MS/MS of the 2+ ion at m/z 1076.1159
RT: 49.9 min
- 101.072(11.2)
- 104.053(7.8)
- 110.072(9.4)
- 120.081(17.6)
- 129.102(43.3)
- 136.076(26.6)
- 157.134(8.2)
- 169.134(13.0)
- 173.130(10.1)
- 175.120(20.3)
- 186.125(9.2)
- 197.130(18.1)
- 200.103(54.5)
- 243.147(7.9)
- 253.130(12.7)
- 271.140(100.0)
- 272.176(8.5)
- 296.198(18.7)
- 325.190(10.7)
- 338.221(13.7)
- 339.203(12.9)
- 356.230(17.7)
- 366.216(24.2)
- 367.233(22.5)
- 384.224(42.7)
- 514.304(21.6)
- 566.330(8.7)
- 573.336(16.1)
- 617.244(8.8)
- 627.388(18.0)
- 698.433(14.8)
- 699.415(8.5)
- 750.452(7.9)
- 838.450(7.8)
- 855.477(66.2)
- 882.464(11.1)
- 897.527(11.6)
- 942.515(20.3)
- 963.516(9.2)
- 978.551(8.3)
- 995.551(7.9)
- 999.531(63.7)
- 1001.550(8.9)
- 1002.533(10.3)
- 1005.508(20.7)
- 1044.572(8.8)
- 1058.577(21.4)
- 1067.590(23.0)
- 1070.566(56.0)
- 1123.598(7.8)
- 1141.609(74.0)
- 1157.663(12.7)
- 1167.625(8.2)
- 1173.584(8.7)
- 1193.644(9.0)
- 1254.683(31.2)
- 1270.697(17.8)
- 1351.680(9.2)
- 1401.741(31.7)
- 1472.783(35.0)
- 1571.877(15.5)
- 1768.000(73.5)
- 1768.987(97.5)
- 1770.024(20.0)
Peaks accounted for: a1 101.072; immonium M 104.053; immonium F 120.081; PV-CO internal 169.134; y1 175.120; PV internal 197.130; b2 200.103; a3 243.147; b3-H2O 253.130; b3 271.140; PVV internal 296.198; a4 356.230; b4-H2O 366.216; PVVA internal 367.233; b4 384.224; PVVAF internal 514.304; PVVAFI internal 627.388; b8 750.452; y7-NH3 838.450; y7 855.477; b9 897.527; y8 942.515; y9 999.531; parent-NH3++ 1067.590; y10 1070.566; y11-H2O 1123.598; y11 1141.609; y12 1254.683; y13 1401.741; y14 1472.783; y15 1571.877; y17 1768.000
Assignment: QAAIPVVAFIAAGSPPMILER (prob. 0.85)
Elemental formula: C99H163N25O26S
Bond coverage: 13 of 20
Source protein: 5,10-methylenetetrahydromethanopterin reductase (mer, Q6M159)
Neutral mass: 2150.217 Da

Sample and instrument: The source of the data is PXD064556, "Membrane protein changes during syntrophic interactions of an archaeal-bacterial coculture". Species listed for the study: Nitratidesulfovibrio vulgaris str. Hildenborough and Methanococcus maripaludis S2. Sample conditions: treatment: monoculture; material: whole cells; medium: CCMA medium, anaerobic, 37 °C; time: stationary phase. Proteolytic enzyme: trypsin. Acquisition details: instrument Orbitrap Exploris 480, fragmentation HCD.